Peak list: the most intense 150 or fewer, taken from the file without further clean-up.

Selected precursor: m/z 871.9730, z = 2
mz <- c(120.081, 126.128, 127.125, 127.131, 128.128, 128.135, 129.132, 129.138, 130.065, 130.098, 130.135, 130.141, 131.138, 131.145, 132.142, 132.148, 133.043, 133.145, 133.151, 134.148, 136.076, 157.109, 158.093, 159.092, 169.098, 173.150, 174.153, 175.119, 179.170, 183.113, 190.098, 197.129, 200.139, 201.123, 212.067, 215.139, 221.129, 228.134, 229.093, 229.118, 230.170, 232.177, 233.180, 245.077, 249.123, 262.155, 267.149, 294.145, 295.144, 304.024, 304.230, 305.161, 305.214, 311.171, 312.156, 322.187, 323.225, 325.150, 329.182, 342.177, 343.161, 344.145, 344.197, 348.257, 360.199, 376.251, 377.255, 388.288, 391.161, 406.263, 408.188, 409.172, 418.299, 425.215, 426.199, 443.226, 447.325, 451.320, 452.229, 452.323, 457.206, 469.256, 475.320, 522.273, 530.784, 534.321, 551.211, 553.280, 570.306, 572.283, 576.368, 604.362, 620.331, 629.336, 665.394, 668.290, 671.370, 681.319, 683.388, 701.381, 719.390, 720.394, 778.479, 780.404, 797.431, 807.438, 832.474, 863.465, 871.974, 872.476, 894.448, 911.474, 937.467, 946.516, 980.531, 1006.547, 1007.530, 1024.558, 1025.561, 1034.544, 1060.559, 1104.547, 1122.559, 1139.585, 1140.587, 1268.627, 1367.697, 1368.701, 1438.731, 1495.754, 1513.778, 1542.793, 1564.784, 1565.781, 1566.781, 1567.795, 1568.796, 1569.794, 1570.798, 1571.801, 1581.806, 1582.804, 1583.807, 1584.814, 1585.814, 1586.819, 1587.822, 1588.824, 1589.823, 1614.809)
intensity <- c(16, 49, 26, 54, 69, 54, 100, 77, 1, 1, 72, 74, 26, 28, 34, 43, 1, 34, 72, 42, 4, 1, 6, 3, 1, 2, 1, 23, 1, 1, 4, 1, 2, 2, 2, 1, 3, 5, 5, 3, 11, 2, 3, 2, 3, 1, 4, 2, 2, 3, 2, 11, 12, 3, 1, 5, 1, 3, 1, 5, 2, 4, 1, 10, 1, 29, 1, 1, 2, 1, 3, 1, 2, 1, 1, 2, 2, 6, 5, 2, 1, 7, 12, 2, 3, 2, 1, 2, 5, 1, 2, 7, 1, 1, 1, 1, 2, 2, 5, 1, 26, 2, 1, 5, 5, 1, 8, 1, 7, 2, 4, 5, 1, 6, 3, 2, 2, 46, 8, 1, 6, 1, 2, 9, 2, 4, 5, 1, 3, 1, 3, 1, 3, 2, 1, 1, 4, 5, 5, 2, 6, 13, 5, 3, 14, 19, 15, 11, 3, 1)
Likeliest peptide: (tmtpro)-AVEDLNNLTFFR - 99%
PTMs: a TMTpro tag on the N-terminus
Calculated monoisotopic mass: 1741.9324 Da
Precursor error: -0.5 ppm
Cleavages seen: 11 of 11
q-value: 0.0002
Neutral mass: 1741.931 Da
Residues the ladder does not order: none
Marked peaks:
ion	m/z
imm(F)	120.081
tag reporter	126.128
tag reporter	127.125
tag reporter	127.131
tag reporter	128.128
tag reporter	128.135
tag reporter	129.132
tag reporter	129.138
tag reporter	130.135
tag reporter	130.141
tag reporter	131.138
tag reporter	131.145
tag reporter	132.142
tag reporter	132.148
tag reporter	133.145
tag reporter	133.151
tag reporter	134.148
y(1)-H2O+	157.109
y(1)-NH3+	158.093
y(1)+	175.119
int(LT-H2O)	197.129
int(LN-CO)	200.139
int(VE-CO)	201.123
int(LT)	215.139
int(TF-CO)	221.129
int(LN)	228.134
int(NN)	229.093
int(VE)	229.118
int(ED)	245.077
int(TF)	249.123
int(FF-CO)	267.149
int(FF)	295.144
y(2)-NH3+	305.161
tag ion	305.214
int(NLT-H2O)	311.171
y(2)+	322.187
int(NLT)	329.182
int(LNN)	342.177
int(DLN)	343.161
int(VED)	344.145
a(1)+	348.257
b(1)+	376.251
b(1)+ isotope	377.255
int(NNLT)	443.226
a(2)+	447.325
y(3)-NH3+	452.229
int(DLNN)	457.206
y(3)+	469.256
b(2)+	475.320
y(4)-NH3+	553.280
y(4)+	570.306
a(3)+	576.368
b(3)+	604.362
y(5)+	683.388
b(4)-H2O+	701.381
b(4)+	719.390
b(4)+ isotope	720.394
y(6)-NH3+	780.404
y(6)+	797.431
b(5)+	832.474
prec-NH3++	863.465
prec++	871.974
prec++ isotope	872.476
y(7)-NH3+	894.448
y(7)+	911.474
b(6)+	946.516
y(8)-H2O+	1006.547
y(8)-NH3+	1007.530
y(8)+	1024.558
y(8)+ isotope	1025.561
b(7)+	1060.559
y(9)-NH3+	1122.559
y(9)+	1139.585
y(9)+ isotope	1140.587
y(10)+	1268.627
y(11)+	1367.697
y(11)+ isotope	1368.701

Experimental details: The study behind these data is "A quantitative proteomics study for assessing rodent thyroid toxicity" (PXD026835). The sample analysed here came from Rattus norvegicus. Proteins were subjected to digestion with trypsin. Instrument used: Q Exactive HF. Fragmentation used: HCD.